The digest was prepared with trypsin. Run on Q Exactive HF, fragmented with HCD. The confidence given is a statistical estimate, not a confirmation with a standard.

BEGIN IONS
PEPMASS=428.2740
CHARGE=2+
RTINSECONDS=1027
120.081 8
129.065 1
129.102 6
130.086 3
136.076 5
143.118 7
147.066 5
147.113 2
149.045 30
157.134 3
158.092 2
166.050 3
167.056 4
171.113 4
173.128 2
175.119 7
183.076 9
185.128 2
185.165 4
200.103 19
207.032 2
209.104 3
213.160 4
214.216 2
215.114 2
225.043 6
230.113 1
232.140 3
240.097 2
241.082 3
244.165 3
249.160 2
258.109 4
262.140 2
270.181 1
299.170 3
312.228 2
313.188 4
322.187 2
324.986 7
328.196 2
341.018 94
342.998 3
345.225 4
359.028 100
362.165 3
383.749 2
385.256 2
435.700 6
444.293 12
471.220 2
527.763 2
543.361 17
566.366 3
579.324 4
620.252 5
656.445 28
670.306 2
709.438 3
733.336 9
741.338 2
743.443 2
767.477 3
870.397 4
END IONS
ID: AQLVVLGR - 99%
Formula: C38H70N12O10
Calculated monoisotopic mass: 854.5338 Da
Precursor error: -0.4 ppm
Explained intensity: 23%
Bond coverage: 6 of 7
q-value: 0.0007
Precursor neutral mass: 854.533 Da
Residues the ladder does not order: A1-Q2
Annotation: 175.119 (y1+ +R) | 232.140 (y2+ +G) | 345.225 (y3+ +L) | 444.293 (y4+ +V) | 543.361 (y5+ +V) | 656.445 (y6+ +L) | 200.103 (b2+ +AQ) | 313.188 (b3+ +L) | 158.092 (y1-NH3+) | 215.114 (y2-NH3+) | 328.196 (y3-NH3+) | 767.477 (y7-NH3+) | 183.076 (b2-NH3+) | 270.181 (int VLG) | 312.228 (int LVV)